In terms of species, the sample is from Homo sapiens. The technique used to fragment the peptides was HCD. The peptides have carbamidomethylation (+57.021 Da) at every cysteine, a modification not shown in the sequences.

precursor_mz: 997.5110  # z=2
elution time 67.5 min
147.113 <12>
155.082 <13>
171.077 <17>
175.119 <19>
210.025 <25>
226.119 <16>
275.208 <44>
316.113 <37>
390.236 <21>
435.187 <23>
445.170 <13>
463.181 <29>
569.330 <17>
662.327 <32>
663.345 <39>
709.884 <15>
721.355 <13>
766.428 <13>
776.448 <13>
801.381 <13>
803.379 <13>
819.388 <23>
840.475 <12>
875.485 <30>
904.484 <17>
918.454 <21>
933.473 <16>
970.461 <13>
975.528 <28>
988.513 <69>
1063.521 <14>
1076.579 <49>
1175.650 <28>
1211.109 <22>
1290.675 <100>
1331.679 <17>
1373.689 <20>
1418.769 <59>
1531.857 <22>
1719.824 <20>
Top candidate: EDAFLKN[Deamidated]VTAQICIDKK, 90%
Molecular formula: C87H144N22O29S; Calculated monoisotopic mass: 1993.0190 Da; Order taken from the database: E1-D2, Q11-I12, C13-I14
Annotated peaks: y(1) at 147.113, y(2) at 275.208, b(3) at 316.113, y(3) at 390.236, a(4) at 435.187, b(4)-H2O at 445.170, b(4) at 463.181, y(5) at 663.345, y(12)++ at 709.884, y(13)++ at 766.428, b(7)-H2O at 801.381, b(7) at 819.388, y(15)++ at 875.485, y(7) at 904.484, b(8) at 918.454, y(8) at 975.528, p-H2O++ at 988.513, y(9) at 1076.579, y(10) at 1175.650, y(11) at 1290.675, b(12) at 1331.679, y(12) at 1418.769, y(13) at 1531.857, b(15) at 1719.824